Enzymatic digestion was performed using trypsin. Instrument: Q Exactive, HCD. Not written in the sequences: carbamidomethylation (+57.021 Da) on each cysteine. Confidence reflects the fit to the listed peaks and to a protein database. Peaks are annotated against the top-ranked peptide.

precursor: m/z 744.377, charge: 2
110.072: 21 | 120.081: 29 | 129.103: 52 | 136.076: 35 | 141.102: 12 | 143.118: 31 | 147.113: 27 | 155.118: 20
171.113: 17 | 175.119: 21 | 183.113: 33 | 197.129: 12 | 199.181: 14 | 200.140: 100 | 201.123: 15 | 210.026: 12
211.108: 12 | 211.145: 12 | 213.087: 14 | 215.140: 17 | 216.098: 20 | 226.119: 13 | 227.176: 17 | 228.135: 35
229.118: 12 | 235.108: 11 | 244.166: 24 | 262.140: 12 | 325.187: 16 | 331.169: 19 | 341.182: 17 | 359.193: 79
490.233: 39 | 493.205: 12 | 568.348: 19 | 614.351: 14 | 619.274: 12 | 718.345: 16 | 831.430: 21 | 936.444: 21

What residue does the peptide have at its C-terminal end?
Lysine (K)

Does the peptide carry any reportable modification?
No reportable modification.

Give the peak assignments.
129.103 y(1)-18, 147.113 y(1), 200.140 a(2), 211.108 b(2)-17, 228.135 b(2), 262.140 y(2), 341.182 y(3)-18, 359.193 y(3), 490.233 y(4), 619.274 y(5), 718.345 y(6), 831.430 y(7)

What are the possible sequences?
NLNTDVIVEMPDK
Confidence: 0.99

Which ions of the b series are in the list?
b2.